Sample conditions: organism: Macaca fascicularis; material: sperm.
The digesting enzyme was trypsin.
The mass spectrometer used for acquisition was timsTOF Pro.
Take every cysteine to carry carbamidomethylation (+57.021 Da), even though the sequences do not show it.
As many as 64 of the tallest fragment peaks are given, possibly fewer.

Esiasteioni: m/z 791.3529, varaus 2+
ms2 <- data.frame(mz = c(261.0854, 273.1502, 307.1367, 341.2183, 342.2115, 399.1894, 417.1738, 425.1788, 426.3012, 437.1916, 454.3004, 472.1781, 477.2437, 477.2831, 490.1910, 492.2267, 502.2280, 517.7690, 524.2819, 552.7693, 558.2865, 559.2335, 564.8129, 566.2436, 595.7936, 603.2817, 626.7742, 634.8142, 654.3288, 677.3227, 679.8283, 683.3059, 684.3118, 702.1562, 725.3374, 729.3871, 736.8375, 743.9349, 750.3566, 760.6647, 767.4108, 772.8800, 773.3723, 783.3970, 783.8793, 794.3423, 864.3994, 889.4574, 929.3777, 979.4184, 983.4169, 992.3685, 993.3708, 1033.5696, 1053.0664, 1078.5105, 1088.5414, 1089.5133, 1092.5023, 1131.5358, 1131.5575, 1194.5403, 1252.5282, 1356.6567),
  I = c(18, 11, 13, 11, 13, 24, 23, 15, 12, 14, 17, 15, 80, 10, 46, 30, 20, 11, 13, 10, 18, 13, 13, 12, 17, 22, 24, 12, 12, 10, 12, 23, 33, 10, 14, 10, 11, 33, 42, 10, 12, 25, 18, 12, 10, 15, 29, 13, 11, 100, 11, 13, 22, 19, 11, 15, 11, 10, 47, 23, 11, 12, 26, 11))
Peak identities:
mz,ion
307.1367,y(2)
477.2437,y(4)
750.3566,y(6)
864.3994,y(7)
979.4184,y(8)
1092.5023,y(9)
1252.5282,y(10)
626.7742,y(10) 2+
683.3059,y(11) 2+
490.1910,b(4)
603.2817,b(5)
992.3685,b(8)
472.1781,b(4)-H2O
502.2280,LCLD internal
Sequence: SELCLDNCIGICK - 99%
Modifications: only the fixed ones; Error: -5.3 ppm; Share of listed intensity explained: 40%; Backbone bonds with an ion: 9 of 12; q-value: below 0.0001; Order not shown by the fragments: S1-E2, G10-I11, C12-K13